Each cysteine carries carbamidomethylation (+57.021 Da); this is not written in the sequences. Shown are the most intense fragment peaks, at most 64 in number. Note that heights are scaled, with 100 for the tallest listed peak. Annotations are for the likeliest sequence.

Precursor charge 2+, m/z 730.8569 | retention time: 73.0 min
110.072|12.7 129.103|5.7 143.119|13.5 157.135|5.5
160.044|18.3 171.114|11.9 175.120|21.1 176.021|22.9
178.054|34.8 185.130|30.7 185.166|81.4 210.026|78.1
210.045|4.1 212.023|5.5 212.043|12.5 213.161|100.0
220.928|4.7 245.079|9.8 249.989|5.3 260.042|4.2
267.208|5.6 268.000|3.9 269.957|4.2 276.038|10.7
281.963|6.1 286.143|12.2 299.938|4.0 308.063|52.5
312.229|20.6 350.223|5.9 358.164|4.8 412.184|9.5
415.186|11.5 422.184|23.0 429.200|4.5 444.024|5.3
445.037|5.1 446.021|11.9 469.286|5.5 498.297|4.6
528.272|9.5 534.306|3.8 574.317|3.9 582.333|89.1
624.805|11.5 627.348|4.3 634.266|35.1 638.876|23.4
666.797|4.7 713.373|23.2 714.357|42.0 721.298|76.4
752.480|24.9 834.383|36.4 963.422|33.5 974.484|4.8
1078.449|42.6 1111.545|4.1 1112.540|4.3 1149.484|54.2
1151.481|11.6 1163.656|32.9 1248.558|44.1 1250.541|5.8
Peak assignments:
  175.120 y1
  422.184 y3
  634.266 y5
  721.298 y6
  834.383 y7
  963.422 y8
  1078.449 y9
  1149.484 y10
  1248.558 y11
  213.161 b2
  312.229 b3
  498.297 b5
  185.166 a2
  143.119 int(VA-CO)
  171.114 int(VA)
  245.079 int(DE)
  286.143 int(VAD)
  358.164 int(DEI)
  415.186 int(VADE)
  429.200 int(ADEI)
Peptide candidates:
#1 IVVADEISPDSCR - secure
PTMs: only the fixed ones
Elemental formula: C60H101N17O23S
Error: +1.1 ppm
Backbone bonds with an ion: 9 of 12

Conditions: The peptides result from digestion with trypsin. Acquired on Q Exactive.